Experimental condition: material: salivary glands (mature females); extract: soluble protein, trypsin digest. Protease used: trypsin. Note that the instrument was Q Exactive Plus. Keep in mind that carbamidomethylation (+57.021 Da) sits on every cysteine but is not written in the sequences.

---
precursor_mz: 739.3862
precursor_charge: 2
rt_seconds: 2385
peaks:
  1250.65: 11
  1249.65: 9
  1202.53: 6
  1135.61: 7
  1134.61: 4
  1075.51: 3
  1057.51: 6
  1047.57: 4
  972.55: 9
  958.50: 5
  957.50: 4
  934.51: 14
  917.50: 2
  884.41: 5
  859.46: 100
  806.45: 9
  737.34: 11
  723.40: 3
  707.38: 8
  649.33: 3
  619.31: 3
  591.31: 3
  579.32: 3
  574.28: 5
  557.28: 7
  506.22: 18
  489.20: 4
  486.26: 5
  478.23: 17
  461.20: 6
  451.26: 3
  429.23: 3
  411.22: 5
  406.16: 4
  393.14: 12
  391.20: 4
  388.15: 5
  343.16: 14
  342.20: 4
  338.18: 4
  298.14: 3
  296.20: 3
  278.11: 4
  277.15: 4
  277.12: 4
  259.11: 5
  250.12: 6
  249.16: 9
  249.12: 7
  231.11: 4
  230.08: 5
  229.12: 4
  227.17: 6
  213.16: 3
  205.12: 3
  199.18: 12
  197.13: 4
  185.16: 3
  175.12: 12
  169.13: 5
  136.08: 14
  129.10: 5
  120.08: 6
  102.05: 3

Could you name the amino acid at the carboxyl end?
Residue: arginine (R).

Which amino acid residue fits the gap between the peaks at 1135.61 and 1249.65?
Peak-to-peak difference 114.04; matches asparagine (N), residue mass 114.04.

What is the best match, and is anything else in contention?
IDNYIPIYPVDR (confidence 0.99)

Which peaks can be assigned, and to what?
175.12 y(1); 486.26 y(4); 649.33 y(5); 859.46 y(7); 972.55 y(8); 1135.61 y(9); 1249.65 y(10); 229.12 b(2); 343.16 b(3); 506.22 b(4); 619.31 b(5); 489.20 b(4)-NH3; 478.23 a(4); 591.31 a(5); 169.13 PV-CO internal; 197.13 PV internal; 230.08 DN internal; 249.16 YI-CO internal; 250.12 NY-CO internal; 277.15 YI internal; 278.11 NY internal; 391.20 NYI internal; 393.14 DNY internal; 136.08 imm. Y; 1250.65 y(10) M+1
Apparently also in the isolation window: LLDSLQVQQLYR/2 at m/z 738.41, with 227.17 b(2); 338.18 y(2); 342.20 b(3); 429.23 b(4); 451.26 y(3); 579.32 y(4); 707.38 y(5); 806.45 y(6); 934.51 y(7)